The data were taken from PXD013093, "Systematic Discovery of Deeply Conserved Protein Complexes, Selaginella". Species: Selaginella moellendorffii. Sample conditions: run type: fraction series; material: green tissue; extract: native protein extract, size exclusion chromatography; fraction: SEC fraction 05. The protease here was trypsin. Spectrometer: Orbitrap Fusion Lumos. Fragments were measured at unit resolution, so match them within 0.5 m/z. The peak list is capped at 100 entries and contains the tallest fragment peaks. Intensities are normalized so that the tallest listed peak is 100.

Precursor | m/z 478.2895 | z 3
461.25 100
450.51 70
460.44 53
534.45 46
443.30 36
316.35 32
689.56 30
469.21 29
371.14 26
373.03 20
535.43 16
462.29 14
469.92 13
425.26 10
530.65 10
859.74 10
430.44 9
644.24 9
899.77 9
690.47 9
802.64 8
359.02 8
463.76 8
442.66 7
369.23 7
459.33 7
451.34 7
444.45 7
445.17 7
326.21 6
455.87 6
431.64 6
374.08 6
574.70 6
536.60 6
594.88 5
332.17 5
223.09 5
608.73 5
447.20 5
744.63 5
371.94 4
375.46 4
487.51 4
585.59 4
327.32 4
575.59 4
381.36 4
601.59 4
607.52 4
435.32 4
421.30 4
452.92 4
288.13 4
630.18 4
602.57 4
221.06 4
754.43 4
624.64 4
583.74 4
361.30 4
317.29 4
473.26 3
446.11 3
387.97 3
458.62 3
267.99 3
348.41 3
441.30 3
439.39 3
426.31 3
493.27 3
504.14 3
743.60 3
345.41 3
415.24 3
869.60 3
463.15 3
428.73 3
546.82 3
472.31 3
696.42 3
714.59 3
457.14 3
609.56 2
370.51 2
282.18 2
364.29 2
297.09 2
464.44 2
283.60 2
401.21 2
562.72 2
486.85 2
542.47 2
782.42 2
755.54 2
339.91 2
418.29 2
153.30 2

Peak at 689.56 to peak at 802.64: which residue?
The observed gap, 113.08, agrees with the residue mass of leucine or isoleucine (L/I), 113.08.

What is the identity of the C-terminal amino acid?
Residue: lysine (K).

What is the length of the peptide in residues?
It contains 13 residues.

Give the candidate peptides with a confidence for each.
HIGLLPLDISQVK (99%)

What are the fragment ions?
ion	m/z
b6 2+	316.35
b7 2+	373.03
b8 2+	430.44
y8 2+	450.51
y4	461.25
y4 isotope	462.29
b10 2+	530.65
b5	534.45
b5 isotope	535.43
b12 2+	644.24
y6	689.56
y6 isotope	690.47
b7	744.63
y7	802.64
b8	859.74
y8	899.77

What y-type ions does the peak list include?
y4, y6, y7 and y8.